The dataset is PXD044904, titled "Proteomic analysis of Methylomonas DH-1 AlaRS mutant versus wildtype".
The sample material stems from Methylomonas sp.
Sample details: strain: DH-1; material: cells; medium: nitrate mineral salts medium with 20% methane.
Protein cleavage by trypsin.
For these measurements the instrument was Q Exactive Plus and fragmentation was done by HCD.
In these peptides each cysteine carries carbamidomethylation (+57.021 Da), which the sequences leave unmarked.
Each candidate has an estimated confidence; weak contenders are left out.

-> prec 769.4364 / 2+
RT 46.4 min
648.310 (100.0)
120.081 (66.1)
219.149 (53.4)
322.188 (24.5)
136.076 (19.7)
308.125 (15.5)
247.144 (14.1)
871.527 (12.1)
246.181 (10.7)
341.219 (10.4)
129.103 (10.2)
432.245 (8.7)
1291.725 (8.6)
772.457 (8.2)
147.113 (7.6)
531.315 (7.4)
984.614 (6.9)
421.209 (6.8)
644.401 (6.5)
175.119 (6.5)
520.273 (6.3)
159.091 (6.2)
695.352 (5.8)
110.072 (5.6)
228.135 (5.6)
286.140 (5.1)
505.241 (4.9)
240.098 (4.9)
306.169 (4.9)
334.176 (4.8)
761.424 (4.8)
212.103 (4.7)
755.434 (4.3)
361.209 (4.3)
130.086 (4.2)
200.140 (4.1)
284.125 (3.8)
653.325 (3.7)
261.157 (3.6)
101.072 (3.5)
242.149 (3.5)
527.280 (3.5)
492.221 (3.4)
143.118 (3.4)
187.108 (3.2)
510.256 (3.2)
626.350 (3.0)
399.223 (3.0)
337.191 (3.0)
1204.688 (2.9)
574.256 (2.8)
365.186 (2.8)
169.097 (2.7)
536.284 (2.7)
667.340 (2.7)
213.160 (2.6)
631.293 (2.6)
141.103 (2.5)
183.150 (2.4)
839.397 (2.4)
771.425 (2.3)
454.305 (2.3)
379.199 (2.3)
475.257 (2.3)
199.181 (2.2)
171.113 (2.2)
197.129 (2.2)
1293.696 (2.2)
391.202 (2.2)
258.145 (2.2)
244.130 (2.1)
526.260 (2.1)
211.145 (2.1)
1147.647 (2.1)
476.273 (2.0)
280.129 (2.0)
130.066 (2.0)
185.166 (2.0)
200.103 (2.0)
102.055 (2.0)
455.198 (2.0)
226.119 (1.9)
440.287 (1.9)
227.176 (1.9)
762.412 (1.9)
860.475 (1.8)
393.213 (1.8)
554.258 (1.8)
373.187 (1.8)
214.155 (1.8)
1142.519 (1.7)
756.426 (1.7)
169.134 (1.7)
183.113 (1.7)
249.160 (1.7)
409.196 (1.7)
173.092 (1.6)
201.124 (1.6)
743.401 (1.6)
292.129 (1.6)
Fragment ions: y1 +K 147.113, y2 +V 246.181, y3 +D 361.209, y4 +A 432.245, y5 +V 531.315, y6 +L 644.401, y7 +Q 772.457, y8 +V 871.527, y9 +L 984.614, y11 +GY 1204.688, y12 +S 1291.725, b2 +FV 247.144, b3 +S 334.176, b4 +G 391.202, b5 +Y 554.258, b6 +L 667.340, y1-H2O 129.103, y1-NH3 130.086, y7-NH3 755.434, b4-H2O 373.187, a2 219.149, int(VA-CO) 143.118, int(VS-H2O) 169.097, int(VA) 171.113, int(LV-CO) 185.166, int(VS) 187.108, int(VQ-CO) 200.140, int(LV) 213.160, int(QL-CO) 214.155, int(VSG-H2O) 226.119, int(VQ) 228.135, int(QL) 242.149, int(VSG) 244.130, int(VAD) 286.140, int(SGY) 308.125, int(LVQ) 341.219, int(LVAD) 399.223, int(SGYL) 421.209, int(VQLV) 440.287, int(LVQL) 454.305, Imm-Q 101.072, Imm-F 120.081, Imm-Y 136.076
Sequence: FVSGYLVQLVADVK
Probability correct: 0.99
PTMs: none
Matched intensity: 56%
Backbone bonds with an ion: 12 of 13
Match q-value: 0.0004